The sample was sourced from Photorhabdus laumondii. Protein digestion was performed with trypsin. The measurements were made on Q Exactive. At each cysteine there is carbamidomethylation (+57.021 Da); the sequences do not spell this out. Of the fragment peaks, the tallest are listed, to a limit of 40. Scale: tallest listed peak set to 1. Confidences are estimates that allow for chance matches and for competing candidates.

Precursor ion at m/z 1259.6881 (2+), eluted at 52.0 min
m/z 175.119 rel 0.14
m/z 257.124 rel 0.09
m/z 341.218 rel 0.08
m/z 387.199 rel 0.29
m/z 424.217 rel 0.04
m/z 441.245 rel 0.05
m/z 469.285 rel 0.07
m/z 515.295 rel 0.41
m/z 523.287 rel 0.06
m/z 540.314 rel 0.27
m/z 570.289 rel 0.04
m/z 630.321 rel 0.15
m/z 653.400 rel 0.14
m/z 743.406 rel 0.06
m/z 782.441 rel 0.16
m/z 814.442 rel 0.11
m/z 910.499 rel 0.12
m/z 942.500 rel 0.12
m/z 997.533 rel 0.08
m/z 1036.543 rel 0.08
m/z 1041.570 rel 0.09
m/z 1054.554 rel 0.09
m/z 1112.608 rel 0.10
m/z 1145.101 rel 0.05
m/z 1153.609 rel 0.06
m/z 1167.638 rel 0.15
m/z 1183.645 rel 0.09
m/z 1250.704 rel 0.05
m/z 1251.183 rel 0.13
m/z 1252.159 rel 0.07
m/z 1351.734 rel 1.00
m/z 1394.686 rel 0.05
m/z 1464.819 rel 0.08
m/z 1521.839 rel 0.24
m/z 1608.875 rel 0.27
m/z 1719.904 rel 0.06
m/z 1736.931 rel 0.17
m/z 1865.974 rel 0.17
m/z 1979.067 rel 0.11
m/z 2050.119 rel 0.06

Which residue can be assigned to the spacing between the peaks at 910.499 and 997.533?
The step is 87.034; serine (S) has residue mass 87.032 and matches it.

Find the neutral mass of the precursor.
It comes to 2517.362 Da, via (m/z − 1.00728) × 2.

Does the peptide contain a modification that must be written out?
No, none.

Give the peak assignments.
ion	m/z
y1	175.12
y3	387.20
y4	515.30
y5	630.32
y6	743.41
y7	814.44
y8	942.50
y9	1041.57
y10	1112.61
y11	1183.65
y13	1351.73
y14	1464.82
y15	1521.84
y16	1608.88
y17	1736.93
y18	1865.97
y19	1979.07
y22 2+	1153.61
b3	341.22
b5	540.31
b6	653.40
b7	782.44
b8	910.50
b9	997.53
b10	1054.55
b11	1167.64
y17-NH3	1719.90
y22-NH3 2+	1145.10
b5-NH3	523.29
b10-H2O	1036.54
prec-NH3 2+	1251.18
int(QQ)	257.12
int(IQQA)	441.25

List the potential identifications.
VIQQALEQSGLPAAAVQAIDKPDR (very strong)

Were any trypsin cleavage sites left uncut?
No, none.

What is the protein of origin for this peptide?
Gamma-glutamyl phosphate reductase (proA, Q7N7B1), residues 158 to 181.

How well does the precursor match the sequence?
The deviation from the calculated m/z of 1259.6848 is +2.6 ppm.